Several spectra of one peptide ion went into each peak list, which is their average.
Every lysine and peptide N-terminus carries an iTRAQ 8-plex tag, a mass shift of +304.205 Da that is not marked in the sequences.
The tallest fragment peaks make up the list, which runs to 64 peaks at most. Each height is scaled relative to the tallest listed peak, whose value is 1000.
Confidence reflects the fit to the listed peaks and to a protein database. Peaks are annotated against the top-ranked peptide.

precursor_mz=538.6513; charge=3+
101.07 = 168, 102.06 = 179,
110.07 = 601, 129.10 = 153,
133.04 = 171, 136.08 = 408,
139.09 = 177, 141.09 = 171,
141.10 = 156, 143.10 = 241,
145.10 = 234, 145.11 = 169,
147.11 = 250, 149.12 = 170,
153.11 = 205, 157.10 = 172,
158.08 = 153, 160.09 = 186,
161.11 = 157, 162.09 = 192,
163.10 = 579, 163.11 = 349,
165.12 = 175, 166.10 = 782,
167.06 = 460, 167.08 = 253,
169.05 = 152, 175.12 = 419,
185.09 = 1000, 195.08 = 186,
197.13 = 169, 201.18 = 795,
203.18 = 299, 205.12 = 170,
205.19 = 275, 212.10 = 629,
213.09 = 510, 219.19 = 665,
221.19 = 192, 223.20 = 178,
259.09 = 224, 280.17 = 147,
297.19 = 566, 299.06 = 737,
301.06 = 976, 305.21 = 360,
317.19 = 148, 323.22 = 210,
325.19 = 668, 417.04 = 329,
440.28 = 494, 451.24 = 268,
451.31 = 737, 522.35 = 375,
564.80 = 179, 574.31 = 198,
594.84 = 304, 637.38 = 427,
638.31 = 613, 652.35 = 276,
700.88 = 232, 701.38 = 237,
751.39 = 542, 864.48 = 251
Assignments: y1 +K = 451.31, y2 +A = 522.35, y3 +D = 637.38, b3 +M[+15.9949]GE = 638.31, b4 +I = 751.39, b5 +I = 864.48, b3-CH4SO = 574.31, imm(E) = 102.06, cleaved tag = 305.21
Best match: M[+15.9949]GEIIIDAK
Assignment confidence: 90%
Theoretical neutral mass: 1612.9320 Da | Share of listed intensity explained: 17% | Backbone bonds with an ion: 6 of 8 | Protein match: Alkyl hydroperoxide reductase subunit F (ahpF, P35340) | Protein positions: 467-475 | Organism: Escherichia coli | Order not fixed by the main ion series: M1-E3

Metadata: Derived from Escherichia coli. MS2 fragmentation method: HCD.